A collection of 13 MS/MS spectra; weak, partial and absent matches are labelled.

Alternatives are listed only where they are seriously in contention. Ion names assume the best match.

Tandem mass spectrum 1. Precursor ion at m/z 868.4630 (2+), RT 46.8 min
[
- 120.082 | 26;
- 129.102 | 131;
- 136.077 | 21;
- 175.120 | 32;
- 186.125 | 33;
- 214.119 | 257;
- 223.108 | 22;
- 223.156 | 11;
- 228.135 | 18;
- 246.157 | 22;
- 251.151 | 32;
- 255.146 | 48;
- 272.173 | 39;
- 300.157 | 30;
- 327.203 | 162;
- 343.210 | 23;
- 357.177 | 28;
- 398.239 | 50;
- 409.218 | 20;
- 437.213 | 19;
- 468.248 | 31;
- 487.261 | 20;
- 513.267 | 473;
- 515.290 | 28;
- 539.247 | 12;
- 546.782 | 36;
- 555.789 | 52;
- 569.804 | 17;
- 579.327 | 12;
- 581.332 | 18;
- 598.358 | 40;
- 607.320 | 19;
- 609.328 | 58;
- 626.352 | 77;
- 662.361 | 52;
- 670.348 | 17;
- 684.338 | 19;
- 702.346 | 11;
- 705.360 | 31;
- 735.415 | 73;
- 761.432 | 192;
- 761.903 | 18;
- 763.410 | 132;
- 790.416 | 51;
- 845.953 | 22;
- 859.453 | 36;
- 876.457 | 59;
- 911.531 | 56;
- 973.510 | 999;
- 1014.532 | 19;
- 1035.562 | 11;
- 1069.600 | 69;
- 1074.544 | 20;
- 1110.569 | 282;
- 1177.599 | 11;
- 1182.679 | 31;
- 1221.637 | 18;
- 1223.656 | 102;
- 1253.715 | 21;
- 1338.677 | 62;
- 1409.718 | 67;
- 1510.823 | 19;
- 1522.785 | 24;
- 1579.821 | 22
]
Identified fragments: imm(F) (120.082), a1 (129.102), y1 (175.120), a2 (186.125), b2 (214.119), int(LH-CO) (223.156), int(LH) (251.151), y2-NH3 (255.146), y2 (272.173), int(LAD) (300.157), b3 (327.203), y3 (343.210), int(GLAD) (357.177), b4 (398.239), int(ADLH) (437.213), y9²⁺ (487.261), b5 (513.267), y5 (515.290), y10-H2O²⁺ (546.782), y10²⁺ (555.789), a6 (598.358), b6 (626.352), y6 (662.361), y13²⁺ (705.360), a7 (735.415), y7 (761.432), y14²⁺ (761.903), b7 (763.410), y15²⁺ (790.416), parent-H2O²⁺ (859.453), y8 (876.457), y9 (973.510), b10 (1074.544), y10 (1110.569), b11 (1221.637), y11 (1223.656), y12 (1338.677), y13 (1409.718), y14 (1522.785), y15 (1579.821)
Best match: (cam)-VGLADLHPDVFATAPR
Chance of being right: 90%
Theoretical neutral mass: 1734.9053 Da
Bond coverage: 14 of 15
Measured neutral mass: 1734.911 Da
Order not shown by the fragments: A12-T13

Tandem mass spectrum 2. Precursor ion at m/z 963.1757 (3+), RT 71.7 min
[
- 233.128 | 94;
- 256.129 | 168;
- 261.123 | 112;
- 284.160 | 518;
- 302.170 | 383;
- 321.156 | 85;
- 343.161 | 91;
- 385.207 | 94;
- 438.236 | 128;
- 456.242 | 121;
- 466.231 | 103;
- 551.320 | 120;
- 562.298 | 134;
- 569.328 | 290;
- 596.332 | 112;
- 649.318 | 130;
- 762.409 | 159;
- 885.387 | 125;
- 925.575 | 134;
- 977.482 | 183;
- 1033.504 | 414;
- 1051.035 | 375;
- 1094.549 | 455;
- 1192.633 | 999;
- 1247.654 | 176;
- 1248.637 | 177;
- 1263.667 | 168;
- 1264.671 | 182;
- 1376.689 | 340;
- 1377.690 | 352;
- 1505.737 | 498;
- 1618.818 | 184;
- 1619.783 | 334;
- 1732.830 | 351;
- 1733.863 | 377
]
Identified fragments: int(SPA) (256.129), b3-H2O (284.160), b3 (302.170), int(SPAS) (343.161), b6-H2O (569.328), y8 (1033.504), y18²⁺ (1051.035), y19²⁺ (1094.549), y10 (1247.654), y11 (1376.689), y11+i (1377.690), y12 (1505.737), y13 (1618.818), y14 (1732.830)
Best match: TSIIATISPASLNLEETLSTLEYAH(cam)R
Chance of being right: 30%
Close rivals: TSIIATISPASLNLEETLSTLE(cam)YAHR - 10%
Measured neutral mass: 2886.505 Da

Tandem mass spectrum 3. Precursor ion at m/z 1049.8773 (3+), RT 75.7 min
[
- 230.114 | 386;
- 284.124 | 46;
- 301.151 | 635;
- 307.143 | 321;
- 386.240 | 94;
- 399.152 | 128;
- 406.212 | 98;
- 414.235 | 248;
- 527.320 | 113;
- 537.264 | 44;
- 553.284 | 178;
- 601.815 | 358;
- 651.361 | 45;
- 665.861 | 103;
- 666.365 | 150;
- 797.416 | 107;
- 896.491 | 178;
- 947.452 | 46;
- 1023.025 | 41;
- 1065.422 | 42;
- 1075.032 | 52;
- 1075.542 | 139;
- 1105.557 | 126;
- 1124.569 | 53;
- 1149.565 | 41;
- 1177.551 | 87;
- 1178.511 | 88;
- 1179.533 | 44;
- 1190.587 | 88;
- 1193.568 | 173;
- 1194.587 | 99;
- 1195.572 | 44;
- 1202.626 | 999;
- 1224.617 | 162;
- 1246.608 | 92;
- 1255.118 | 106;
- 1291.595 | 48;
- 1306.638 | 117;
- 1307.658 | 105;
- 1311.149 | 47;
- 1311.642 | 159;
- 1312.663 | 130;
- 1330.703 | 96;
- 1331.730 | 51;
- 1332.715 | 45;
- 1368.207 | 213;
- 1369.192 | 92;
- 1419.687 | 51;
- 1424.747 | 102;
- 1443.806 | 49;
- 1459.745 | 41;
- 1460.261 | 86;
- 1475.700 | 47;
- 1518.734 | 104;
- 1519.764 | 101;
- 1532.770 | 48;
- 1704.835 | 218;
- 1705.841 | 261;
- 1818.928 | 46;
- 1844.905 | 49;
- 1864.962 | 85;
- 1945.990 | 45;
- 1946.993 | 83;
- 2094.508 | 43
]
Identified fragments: b2 (230.114), b3-NH3 (284.124), b3 (301.151), y2 (307.143), a4 (386.240), int(PDAD) (399.152), y3 (406.212), b4 (414.235), b5 (527.320), int(PPENV) (537.264), y4 (553.284), y10²⁺ (601.815), y11²⁺ (665.861), y5 (666.365), y19²⁺ (1075.032), y9 (1105.557), y20²⁺ (1124.569), y10 (1202.626), y23²⁺ (1311.149), y11 (1330.703), y12 (1443.806), y26²⁺ (1459.745), b14 (1518.734), b18 (1945.990), b18+i (1946.993)
Best match: TQAILLEMVGDLPDADIKPPENVLFVC(cam)K, carrying a sodium ion in place of a proton (+21.982 Da) at an undetermined site
Chance of being right: 90%
Measured neutral mass: 3146.610 Da

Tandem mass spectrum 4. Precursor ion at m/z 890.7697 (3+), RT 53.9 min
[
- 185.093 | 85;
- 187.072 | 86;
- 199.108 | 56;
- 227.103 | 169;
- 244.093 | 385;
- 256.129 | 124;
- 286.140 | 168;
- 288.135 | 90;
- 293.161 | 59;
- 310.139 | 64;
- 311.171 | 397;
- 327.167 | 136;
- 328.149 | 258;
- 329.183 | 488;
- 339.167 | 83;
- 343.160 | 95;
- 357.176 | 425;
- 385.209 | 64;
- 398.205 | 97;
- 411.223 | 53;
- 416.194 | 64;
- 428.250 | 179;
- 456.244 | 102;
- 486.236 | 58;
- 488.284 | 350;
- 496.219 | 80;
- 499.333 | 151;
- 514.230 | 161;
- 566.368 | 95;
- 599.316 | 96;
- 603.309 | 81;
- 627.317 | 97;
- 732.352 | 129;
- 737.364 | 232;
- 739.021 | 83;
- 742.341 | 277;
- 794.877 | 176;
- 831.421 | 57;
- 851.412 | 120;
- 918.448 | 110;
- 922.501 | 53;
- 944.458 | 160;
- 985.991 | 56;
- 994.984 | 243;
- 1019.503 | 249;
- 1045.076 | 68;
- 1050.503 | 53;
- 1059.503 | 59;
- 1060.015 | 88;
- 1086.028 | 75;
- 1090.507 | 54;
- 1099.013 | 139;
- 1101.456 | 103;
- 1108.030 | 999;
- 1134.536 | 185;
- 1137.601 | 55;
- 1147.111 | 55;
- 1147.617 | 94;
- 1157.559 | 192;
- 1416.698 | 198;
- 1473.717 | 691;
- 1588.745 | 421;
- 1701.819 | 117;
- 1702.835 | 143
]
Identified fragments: b2 (187.072), int(PE-CO) (199.108), int(PE) (227.103), b3 (244.093), int(DGI) (286.140), int(TW) (288.135), int(PET-H2O) (310.139), int(PET) (328.149), a4 (329.183), b4-H2O (339.167), b4 (357.176), int(DGIV) (385.209), int(PK(cam)D) (398.205), a5 (428.250), b5 (456.244), y4 (488.284), int(PETW) (514.230), y5 (603.309), int(PETWI) (627.317), y6 (732.352), y13²⁺ (737.364), int(PETWID) (742.341), y14²⁺ (794.877), y7 (831.421), y15²⁺ (851.412), y8 (918.448), y16²⁺ (944.458), y17²⁺ (994.984), y9 (1019.503), y18-H2O²⁺ (1050.503), y18²⁺ (1059.503), y19²⁺ (1108.030), y10 (1134.536), y20²⁺ (1157.559), y12 (1416.698), y13 (1473.717), y14 (1588.745), y15 (1701.819), y15+i (1702.835)
Best match: ADGIVPETWIDGPK(cam)DTSVEDALER
Chance of being right: 70%
Measured neutral mass: 2669.287 Da

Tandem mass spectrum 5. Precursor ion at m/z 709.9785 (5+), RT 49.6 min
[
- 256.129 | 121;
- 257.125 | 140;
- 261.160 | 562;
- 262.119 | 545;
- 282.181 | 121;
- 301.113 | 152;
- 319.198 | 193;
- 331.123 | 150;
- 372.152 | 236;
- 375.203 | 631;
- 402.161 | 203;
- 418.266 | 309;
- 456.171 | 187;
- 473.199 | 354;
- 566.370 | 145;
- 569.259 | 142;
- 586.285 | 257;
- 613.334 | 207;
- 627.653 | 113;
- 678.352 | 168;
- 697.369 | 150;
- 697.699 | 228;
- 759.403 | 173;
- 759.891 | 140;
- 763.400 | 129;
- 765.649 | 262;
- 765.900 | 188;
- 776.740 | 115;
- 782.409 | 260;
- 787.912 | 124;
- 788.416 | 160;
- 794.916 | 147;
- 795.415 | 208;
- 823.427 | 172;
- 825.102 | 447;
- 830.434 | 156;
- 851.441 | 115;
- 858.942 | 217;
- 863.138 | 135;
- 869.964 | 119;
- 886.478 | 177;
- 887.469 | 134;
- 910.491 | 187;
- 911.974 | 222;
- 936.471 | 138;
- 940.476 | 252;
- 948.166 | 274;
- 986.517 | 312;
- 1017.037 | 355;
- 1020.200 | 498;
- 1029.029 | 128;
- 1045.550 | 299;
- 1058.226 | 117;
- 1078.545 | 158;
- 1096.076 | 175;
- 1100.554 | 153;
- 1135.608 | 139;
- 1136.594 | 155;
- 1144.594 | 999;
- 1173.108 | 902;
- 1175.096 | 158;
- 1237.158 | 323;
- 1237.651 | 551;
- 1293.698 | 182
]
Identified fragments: int(PGT) (256.129), int(NAA) (257.125), b2 (261.160), int(FN) (262.119), int(DNA) (301.113), y3 (319.198), int(TDN) (331.123), int(DNAA) (372.152), b3 (375.203), int(TDNA) (402.161), y4 (418.266), y18³⁺ (678.352), y13²⁺ (759.403), y21³⁺ (763.400), y14²⁺ (794.916), y7 (795.415), y22³⁺ (825.102), y15²⁺ (830.434), y24³⁺ (886.478), y16²⁺ (911.974), y26³⁺ (948.166), y27³⁺ (986.517), y18²⁺ (1017.037), y28³⁺ (1020.200), y20²⁺ (1096.076), y21²⁺ (1144.594), y22²⁺ (1237.158), y22²⁺+i (1237.651), y23²⁺ (1293.698)
Best match: IFNITDNAAIK(cam)PGTPLYAAHFRPGQYVDVTAK
Chance of being right: 40%
Close rivals: IFNITDNAAIKPGTPLYAAH(cam)FRPGQYVDVTAK - 20%
Measured neutral mass: 3544.856 Da

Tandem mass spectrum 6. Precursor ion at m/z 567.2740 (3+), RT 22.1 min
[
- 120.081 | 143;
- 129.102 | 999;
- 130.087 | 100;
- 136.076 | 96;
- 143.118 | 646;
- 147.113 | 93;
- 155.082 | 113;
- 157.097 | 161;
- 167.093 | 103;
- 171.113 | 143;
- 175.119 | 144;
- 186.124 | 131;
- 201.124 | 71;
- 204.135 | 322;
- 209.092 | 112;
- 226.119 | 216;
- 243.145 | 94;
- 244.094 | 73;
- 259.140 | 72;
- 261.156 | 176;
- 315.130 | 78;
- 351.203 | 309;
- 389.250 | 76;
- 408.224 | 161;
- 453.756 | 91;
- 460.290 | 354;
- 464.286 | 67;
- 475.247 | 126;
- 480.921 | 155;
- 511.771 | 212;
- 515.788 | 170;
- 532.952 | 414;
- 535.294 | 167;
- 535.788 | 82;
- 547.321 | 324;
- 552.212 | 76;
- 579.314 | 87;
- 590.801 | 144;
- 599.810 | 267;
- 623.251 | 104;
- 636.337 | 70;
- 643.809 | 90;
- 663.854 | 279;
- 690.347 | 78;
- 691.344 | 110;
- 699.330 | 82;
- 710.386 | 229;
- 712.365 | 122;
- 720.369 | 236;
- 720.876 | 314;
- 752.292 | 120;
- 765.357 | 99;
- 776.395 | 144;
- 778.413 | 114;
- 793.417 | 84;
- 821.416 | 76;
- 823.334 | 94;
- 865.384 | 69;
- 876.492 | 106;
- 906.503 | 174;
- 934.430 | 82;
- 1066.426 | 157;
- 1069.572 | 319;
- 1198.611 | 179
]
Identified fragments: imm(F) (120.081), y1-H2O (129.102), y1-NH3 (130.087), a2 (143.118), y1 (147.113), b2 (171.113), y2-H2O (186.124), y2 (204.135), int(NAE) (315.130), y3 (351.203), y4 (464.286), y5 (579.314), y11²⁺ (643.809), y6-NH3 (690.347), y12-NH3²⁺ (699.330), y13²⁺ (765.357), y7 (778.413)
Best match: AVDQH(cam)NAEAQDIFGK
Chance of being right: 50%
Close rivals: AVDQHNAE(cam)AQDIFGK - 20%
Measured neutral mass: 1698.800 Da

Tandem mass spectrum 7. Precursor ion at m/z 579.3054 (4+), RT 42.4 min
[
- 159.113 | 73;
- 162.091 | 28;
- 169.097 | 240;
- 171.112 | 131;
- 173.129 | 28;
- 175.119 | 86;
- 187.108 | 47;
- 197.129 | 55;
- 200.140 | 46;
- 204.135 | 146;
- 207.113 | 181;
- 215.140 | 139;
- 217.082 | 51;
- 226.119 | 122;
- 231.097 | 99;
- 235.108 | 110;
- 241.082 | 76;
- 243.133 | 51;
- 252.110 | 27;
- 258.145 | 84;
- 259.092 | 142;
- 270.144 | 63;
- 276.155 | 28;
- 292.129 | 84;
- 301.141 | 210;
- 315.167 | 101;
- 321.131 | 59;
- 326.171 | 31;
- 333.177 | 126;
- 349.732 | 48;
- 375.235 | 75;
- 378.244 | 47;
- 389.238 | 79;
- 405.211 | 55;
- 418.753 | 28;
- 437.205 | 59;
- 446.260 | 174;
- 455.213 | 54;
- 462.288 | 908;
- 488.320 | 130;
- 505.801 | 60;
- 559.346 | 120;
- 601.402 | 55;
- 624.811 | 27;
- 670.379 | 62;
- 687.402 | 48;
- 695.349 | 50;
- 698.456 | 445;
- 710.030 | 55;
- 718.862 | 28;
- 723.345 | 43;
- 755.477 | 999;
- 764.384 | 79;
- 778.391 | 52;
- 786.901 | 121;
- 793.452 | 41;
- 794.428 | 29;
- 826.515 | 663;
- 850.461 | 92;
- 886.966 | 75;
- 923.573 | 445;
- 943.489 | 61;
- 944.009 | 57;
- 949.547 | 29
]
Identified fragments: b2 (171.112), y1-NH3 (187.108), y1 (204.135), y2-H2O (315.167), y2 (333.177), y3 (446.260), y4 (559.346), y5-NH3 (670.379), y5 (687.402), y12-NH3²⁺ (778.391), y12²⁺ (786.901), y6 (850.461), y14²⁺ (886.966), y15²⁺ (943.489), y7 (949.547)
Best match: GLEEITVHNKDEVYQILEK(cam)
Chance of being right: 35%
Close rivals: GLEEITVHNKDEVYQILE(cam)K - 5%
Measured neutral mass: 2313.192 Da

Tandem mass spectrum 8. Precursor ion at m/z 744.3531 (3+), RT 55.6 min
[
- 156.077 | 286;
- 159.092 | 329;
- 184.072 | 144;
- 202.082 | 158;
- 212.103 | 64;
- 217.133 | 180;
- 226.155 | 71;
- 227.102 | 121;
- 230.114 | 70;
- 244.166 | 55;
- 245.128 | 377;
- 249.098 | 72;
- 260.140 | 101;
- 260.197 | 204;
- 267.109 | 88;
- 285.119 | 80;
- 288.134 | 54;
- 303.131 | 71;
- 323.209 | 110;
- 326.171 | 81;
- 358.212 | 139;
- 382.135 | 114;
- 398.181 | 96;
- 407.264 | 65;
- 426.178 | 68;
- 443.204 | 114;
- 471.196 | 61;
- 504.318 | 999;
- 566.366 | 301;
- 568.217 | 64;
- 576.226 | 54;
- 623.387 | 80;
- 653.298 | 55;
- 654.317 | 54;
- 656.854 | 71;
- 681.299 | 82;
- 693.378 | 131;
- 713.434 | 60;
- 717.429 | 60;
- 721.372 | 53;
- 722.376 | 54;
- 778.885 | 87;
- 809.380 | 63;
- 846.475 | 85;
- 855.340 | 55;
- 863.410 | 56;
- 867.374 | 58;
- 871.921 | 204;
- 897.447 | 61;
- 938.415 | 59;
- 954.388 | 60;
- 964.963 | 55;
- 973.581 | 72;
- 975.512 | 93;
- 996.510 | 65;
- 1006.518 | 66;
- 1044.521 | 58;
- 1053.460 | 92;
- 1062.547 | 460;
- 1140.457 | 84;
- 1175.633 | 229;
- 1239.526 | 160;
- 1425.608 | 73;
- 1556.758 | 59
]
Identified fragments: imm(W) (159.092), b2-H2O (184.072), b2 (202.082), int(PF-CO) (217.133), int(PF) (245.128), int(EH-H2O) (249.098), int(TW-CO) (260.140), y2 (260.197), int(EH) (267.109), b3-H2O (285.119), int(TW) (288.134), b3 (303.131), int(PFI) (358.212), int(DEH) (382.135), y3 (407.264), b4-H2O (471.196), y4 (504.318), int(WDEH) (568.217), y11²⁺ (656.854), y6 (717.429), y12²⁺ (721.372), y13²⁺ (778.885), y7 (846.475), y14-NH3²⁺ (863.410), y14²⁺ (871.921), y15²⁺ (964.963), y8 (975.512), y9 (1062.547), y10 (1175.633), y13 (1556.758)
Best match: (cam)-SGTWWDEHLSEENVPFIK
Chance of being right: 70%
Measured neutral mass: 2230.037 Da

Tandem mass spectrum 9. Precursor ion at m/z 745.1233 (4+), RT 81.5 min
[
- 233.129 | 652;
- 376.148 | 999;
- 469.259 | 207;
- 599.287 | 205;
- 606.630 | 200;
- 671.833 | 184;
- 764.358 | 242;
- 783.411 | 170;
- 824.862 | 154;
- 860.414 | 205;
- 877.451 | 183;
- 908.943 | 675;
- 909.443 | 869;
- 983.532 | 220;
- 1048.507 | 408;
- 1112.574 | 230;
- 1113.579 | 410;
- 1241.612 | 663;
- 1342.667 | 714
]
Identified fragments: int(PYD) (376.148), y3 (469.259), b6-H2O (599.287), y10²⁺ (671.833), b7 (764.358), y5 (783.411), y13²⁺ (860.414), b8 (877.451), y14²⁺ (908.943), y14²⁺+i (909.443), y7 (983.532), b10 (1048.507), y8 (1112.574), y9 (1241.612), y10 (1342.667)
Best match: SPPYTAFLGNLPYDVTEESIK(cam)EFFR
Chance of being right: 25%
Close rivals: SPPYTAFLGNLPYDVTEESIKE(cam)FFR - 15%
Measured neutral mass: 2976.464 Da

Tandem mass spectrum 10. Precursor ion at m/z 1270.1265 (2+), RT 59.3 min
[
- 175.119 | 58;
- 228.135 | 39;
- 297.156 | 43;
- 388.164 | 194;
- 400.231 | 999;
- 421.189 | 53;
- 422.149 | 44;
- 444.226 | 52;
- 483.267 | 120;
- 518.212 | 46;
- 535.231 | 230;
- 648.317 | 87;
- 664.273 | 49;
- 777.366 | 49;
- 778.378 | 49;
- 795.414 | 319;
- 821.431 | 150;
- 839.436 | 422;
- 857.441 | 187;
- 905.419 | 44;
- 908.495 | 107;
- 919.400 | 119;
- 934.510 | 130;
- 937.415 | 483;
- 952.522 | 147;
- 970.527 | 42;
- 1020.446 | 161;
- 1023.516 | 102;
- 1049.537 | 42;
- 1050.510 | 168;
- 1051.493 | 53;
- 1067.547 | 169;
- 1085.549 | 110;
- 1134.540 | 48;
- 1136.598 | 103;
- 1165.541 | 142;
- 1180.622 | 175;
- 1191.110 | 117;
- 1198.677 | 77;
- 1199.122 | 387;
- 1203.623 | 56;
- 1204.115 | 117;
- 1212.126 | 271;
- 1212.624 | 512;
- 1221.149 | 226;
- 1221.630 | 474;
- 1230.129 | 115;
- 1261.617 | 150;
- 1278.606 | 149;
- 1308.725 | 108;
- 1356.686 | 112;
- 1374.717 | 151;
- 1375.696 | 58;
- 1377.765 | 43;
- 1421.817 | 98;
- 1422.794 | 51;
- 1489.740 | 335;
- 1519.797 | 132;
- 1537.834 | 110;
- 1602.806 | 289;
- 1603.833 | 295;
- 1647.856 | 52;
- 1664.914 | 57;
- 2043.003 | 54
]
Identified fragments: y1 (175.119), b2 (228.135), b3 (388.164), y3 (400.231), int(C(cam)FL) (421.189), int(NC(cam)F) (422.149), y4-H3PO4 (483.267), b4-NH3 (518.212), b4 (535.231), b5 (648.317), y5-H2O (664.273), b6 (777.366), y8-H3PO4 (839.436), b7 (905.419), y8-H2O (919.400), y8 (937.415), y9-H3PO4 (952.522), b8 (1020.446), y9 (1050.510), y10-H3PO4 (1067.547), y10 (1165.541), y11-H3PO4 (1180.622), parent-H3PO4²⁺ (1221.149), b10 (1261.617), y11 (1278.606), y12-H3PO4 (1308.725), b11-H2O (1356.686), b11 (1374.717), y13-H3PO4 (1421.817), b12 (1489.740), y13 (1519.797), b13 (1602.806), y15-H3PO4 (1664.914)
Best match: LNC(cam)FLEQDLKLDIPTGTT(ph)PQR
Chance of being right: 95%
Theoretical neutral mass: 2538.2189 Da
Bond coverage: 13 of 20
Measured neutral mass: 2538.238 Da
Order not shown by the fragments: L1-N2, L9-K10, P14-T18, P19-Q20

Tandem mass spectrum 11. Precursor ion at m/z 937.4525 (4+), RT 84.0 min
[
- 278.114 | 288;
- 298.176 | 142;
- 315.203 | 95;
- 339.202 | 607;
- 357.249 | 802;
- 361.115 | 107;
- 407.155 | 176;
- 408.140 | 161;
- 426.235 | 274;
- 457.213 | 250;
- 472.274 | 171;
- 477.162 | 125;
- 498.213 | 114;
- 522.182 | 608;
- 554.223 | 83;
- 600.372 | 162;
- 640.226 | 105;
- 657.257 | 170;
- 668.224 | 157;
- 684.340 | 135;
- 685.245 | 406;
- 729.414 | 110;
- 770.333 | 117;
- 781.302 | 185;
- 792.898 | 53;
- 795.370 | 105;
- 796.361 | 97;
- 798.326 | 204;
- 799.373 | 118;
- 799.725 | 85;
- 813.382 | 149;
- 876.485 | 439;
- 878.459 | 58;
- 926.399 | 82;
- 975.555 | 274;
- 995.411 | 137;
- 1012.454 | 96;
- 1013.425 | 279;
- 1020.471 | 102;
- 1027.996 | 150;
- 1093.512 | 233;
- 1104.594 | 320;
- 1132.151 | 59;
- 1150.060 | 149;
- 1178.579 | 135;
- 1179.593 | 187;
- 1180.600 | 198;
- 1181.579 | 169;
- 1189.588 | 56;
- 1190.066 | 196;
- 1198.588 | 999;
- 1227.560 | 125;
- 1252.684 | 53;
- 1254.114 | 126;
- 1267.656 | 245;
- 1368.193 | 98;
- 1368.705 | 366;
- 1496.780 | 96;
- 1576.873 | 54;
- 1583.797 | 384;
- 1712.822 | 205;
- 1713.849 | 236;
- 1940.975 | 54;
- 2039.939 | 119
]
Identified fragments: b2 (278.114), int(SPL) (298.176), int(PLQ) (339.202), y3 (357.249), int(MDN) (361.115), b3 (407.155), int(YED) (408.140), int(LQSP) (426.235), int(PLMD) (457.213), y4 (472.274), b4 (522.182), y5 (600.372), int(PLMDNL) (684.340), b5 (685.245), y6 (729.414), a6 (770.333), b6 (798.326), y7 (876.485), b7 (926.399), y8 (975.555), b8-H2O (995.411), b8 (1013.425), y17²⁺ (1027.996), y18²⁺ (1093.512), y9 (1104.594), y19²⁺ (1150.060), y20-H2O²⁺ (1189.588), y20-NH3²⁺ (1190.066), y20²⁺ (1198.588), y21-NH3²⁺ (1254.114), y10 (1267.656), y11 (1368.705), y12 (1496.780), y13 (1583.797), y14 (1712.822)
Best match: (cam)-GYEDYLQSPLQPLMDNLESQTYEVFEKDPIK
Chance of being right: 70%
Measured neutral mass: 3745.781 Da

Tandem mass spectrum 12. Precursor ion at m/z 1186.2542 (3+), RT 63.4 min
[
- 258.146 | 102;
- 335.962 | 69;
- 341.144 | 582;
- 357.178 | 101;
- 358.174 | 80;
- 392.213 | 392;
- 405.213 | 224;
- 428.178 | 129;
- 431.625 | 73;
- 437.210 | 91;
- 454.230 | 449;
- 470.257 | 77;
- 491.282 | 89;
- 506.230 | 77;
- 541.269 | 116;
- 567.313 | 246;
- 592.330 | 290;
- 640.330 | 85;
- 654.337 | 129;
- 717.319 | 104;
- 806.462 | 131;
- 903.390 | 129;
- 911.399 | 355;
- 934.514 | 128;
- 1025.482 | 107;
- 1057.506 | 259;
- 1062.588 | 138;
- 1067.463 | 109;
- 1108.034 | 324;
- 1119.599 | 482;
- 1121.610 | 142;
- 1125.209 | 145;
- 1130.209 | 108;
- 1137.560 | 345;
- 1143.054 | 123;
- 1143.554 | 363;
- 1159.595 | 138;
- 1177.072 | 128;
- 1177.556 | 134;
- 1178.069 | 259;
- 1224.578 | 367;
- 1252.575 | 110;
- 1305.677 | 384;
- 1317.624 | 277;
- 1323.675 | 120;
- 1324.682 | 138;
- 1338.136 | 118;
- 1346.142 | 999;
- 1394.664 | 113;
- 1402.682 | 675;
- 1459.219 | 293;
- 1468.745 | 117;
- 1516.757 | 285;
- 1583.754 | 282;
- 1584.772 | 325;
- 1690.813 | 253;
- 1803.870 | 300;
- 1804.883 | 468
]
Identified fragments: int(PNE) (341.144), int(NEL) (357.178), int(SPNE) (428.178), int(PNEL) (454.230), int(PNELI) (567.313), b6 (640.330), y5 (717.319), y6 (911.399), y8 (1137.560), y19²⁺ (1143.054), y20²⁺ (1224.578), y10-H2O (1305.677), y21²⁺ (1317.624), y10 (1323.675), y10+i (1324.682), y22²⁺ (1346.142), y23²⁺ (1402.682), y24²⁺ (1459.219), y13 (1690.813), y14 (1803.870), y14+i (1804.883)
Best match: VSPNELILGWYATGHDITEHSVLIH(cam)EYYSR
Chance of being right: 40%
Measured neutral mass: 3555.741 Da

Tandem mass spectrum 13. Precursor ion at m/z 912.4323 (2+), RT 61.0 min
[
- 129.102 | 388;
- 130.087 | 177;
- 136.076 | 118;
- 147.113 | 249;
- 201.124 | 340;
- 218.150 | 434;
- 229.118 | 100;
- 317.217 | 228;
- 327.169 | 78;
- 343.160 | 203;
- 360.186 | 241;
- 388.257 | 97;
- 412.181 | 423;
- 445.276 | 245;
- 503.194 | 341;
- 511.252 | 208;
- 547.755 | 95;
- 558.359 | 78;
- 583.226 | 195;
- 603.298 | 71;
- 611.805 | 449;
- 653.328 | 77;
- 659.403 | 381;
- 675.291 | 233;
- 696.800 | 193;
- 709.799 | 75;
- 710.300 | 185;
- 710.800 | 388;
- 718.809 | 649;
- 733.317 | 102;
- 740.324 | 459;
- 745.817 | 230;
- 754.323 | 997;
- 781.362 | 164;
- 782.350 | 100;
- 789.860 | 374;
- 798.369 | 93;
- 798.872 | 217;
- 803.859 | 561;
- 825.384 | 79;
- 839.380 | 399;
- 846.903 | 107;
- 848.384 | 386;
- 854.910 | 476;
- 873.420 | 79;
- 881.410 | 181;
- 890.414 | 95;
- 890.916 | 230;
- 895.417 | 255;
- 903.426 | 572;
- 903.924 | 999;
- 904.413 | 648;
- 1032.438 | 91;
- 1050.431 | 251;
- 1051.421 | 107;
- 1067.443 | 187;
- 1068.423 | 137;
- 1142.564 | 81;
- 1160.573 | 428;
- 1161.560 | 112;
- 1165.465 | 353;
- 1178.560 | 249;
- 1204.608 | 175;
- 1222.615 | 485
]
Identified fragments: y1-H2O (129.102), y1-NH3 (130.087), y1 (147.113), a2 (201.124), y2 (218.150), b2 (229.118), y3 (317.217), b3 (343.160), y4 (388.257), y5 (445.276), b4 (503.194), y6 (558.359), y12-NH3²⁺ (603.298), y12²⁺ (611.805), y7 (659.403), y15-NH3²⁺ (789.860), y15²⁺ (798.369), y16²⁺ (854.910), parent-H2O²⁺ (903.426), parent-NH3²⁺ (903.924), b9 (1050.431), b10 (1165.465), y12-H2O (1204.608), y12 (1222.615)
Best match: DLNC(cam)VPEIADTLGAVAK with a calcium ion in place of two protons (+37.947 Da); the site is not settled
Chance of being right: 90%
Measured neutral mass: 1822.850 Da

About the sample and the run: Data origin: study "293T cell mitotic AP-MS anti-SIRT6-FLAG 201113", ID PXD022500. Biological source: Homo sapiens. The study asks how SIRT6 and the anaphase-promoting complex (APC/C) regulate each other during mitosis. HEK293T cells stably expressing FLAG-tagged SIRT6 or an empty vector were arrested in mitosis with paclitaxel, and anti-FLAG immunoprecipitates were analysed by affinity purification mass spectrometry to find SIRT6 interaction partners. Conditions of this sample: strain: HEK293T; material: cells; treatment: paclitaxel (mitotic arrest); time: mitosis; medium: DMEM with 10% fetal bovine serum; extract: anti-FLAG immunoprecipitation, in-gel digest. The protease here was trypsin. Instrument: Q Exactive HF; fragmentation: HCD.